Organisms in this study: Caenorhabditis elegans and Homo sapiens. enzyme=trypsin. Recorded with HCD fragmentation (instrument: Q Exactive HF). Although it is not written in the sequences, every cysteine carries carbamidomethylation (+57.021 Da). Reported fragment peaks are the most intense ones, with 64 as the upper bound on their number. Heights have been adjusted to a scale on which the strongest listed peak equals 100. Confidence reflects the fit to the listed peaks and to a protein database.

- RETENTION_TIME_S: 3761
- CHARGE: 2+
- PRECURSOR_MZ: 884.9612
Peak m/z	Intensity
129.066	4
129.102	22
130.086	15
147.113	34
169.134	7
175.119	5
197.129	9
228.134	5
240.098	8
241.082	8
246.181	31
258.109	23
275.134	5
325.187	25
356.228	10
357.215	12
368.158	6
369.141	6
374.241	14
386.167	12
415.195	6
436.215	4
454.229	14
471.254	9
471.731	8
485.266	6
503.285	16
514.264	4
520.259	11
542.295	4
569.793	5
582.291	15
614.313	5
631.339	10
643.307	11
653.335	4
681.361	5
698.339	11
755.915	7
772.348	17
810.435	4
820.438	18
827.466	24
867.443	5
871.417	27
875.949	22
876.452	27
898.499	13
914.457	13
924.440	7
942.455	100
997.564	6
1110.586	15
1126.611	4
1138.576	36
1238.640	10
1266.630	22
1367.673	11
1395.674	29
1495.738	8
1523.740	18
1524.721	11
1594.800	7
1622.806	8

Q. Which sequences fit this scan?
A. EERVEEVAPVQEQVK
Certainty: 99%

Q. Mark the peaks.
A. 147.11 is y1, 246.18 is y2, 374.24 is y3, 503.29 is y4, 631.34 is y5, 827.47 is y7, 898.50 is y8, 997.56 is y9, 1126.61 is y10, 755.92 is y13^2, 820.44 is y14^2, 415.20 is b3, 514.26 is b4, 643.31 is b5, 772.35 is b6, 871.42 is b7, 436.22 is b7^2, 942.46 is b8, 471.73 is b8^2, 520.26 is b9^2, 1138.58 is b10, 569.79 is b10^2, 1266.63 is b11, 1395.67 is b12, 698.34 is b12^2, 1523.74 is b13, 1622.81 is b14, 129.10 is y1-H2O, 130.09 is y1-NH3, 356.23 is y3-H2O, 357.22 is y3-NH3, 614.31 is y5-NH3, 810.44 is y7-NH3, 1238.64 is y11-NH3, 241.08 is b2-H2O, 924.44 is b8-H2O, 914.46 is a8, 1110.59 is a10, 1495.74 is a13, 875.95 is precursor-H2O^2, 876.45 is precursor-NH3^2, 169.13 is internal PV-CO, 197.13 is internal PV, 228.13 is internal VQ, 240.10 is internal QE-H2O, 258.11 is internal QE, 325.19 is internal PVQ, 368.16 is internal QEQ-H2O, 386.17 is internal QEQ, 454.23 is internal PVQE, 582.29 is internal PVQEQ, 681.36 is internal PVQEQV

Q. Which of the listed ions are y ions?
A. y1, y2, y3, y4, y5, y7, y8, y9, y10, y13 and y14.

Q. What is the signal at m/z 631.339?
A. The identity of the m/z 631.339 peak is y5: the last 5 residues (QEQVK), charge 1+.